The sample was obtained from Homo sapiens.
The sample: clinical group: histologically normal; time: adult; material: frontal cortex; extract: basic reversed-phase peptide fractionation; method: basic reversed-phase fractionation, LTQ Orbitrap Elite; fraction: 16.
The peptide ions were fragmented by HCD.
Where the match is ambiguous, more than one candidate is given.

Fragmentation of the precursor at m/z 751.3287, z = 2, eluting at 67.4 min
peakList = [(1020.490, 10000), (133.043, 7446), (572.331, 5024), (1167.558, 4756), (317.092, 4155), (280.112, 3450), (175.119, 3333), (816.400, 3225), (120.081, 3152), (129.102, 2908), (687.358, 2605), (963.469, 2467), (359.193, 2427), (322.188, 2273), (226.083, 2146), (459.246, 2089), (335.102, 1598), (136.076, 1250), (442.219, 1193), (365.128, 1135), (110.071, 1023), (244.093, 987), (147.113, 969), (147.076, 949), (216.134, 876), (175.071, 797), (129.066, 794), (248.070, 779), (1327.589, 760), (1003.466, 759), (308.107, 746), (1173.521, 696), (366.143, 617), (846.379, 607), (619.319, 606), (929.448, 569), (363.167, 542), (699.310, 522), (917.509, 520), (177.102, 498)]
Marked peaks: 110.071 is immonium H, 120.081 is immonium F, 133.043 is immonium C(cam), 147.076 is a2, 175.071 is b2, 175.119 is y1, 248.070 is internal SC(cam), 280.112 is internal C(cam)F-CO, 308.107 is internal C(cam)F, 317.092 is b3-H2O, 322.188 is y2, 335.102 is b3, 365.128 is internal C(cam)FG, 442.219 is y3-NH3, 459.246 is y3, 572.331 is y4, 687.358 is y5, 816.400 is y6, 963.469 is y7, 1003.466 is y8-NH3, 1020.490 is y8, 1167.558 is y9, 1327.589 is y10
Candidates: {"SSC(cam)FGFEDLHFR": "99%"}
Chemical formula: C67H92N18O20S
From protein: Sodium channel regulatory subunit beta-4 (SCN4B, Q8IWT1)
Location: 56-67
Organism: Homo sapiens
Neutral mass: 1500.643 Da
Order not fixed by the main ion series: none